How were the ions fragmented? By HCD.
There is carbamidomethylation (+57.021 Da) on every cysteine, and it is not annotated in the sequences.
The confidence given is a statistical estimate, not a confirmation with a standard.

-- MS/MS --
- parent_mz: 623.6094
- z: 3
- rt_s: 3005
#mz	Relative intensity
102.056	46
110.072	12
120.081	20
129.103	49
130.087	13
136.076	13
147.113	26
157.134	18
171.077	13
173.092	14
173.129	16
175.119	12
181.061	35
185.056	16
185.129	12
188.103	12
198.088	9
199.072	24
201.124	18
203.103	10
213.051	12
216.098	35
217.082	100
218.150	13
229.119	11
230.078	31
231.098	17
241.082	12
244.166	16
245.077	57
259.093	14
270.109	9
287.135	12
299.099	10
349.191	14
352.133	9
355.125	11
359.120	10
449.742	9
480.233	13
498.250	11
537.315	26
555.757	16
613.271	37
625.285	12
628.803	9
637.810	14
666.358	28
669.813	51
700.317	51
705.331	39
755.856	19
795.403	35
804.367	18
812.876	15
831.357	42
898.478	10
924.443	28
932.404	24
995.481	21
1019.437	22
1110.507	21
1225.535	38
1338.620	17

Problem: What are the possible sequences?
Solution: DENTALDDAEEESFRK
Confidence: 0.99

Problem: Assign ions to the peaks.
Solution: 102.056 [Imm-E] | 120.081 [Imm-F] | 129.103 [y(1)-H2O] | 130.087 [y(1)-NH3] | 147.113 [y(1)] | 157.134 [internal AL-CO] | 173.092 [internal TA] | 185.129 [internal AL] | 188.103 [internal NT-CO] | 198.088 [internal NT-H2O] | 201.124 [internal LD-CO] | 216.098 [internal NT] | 217.082 [a(2)] | 229.119 [internal LD] | 231.098 [internal EE-CO] | 241.082 [internal EE-H2O] | 245.077 [b(2)] | 259.093 [internal EE] | 287.135 [internal NTA] | 359.120 [b(3)] | 498.250 [y(8)++] | 537.315 [y(4)] | 555.757 [y(9)++] | 613.271 [y(10)++] | 666.358 [y(5)] | 669.813 [y(11)++] | 705.331 [y(12)++] | 755.856 [y(13)++] | 795.403 [y(6)] | 804.367 [y(14)-NH3++] | 812.876 [y(14)++] | 924.443 [y(7)] | 995.481 [y(8)] | 1110.507 [y(9)] | 1225.535 [y(10)] | 1338.620 [y(11)]

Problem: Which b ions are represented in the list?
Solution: b2 and b3.

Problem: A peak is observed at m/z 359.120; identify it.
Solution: The signal at m/z 359.120 is annotated b(3): the first 3 residues (DEN), charge 1+.

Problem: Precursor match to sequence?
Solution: We calculate m/z 623.6097, so the error is -0.4 ppm.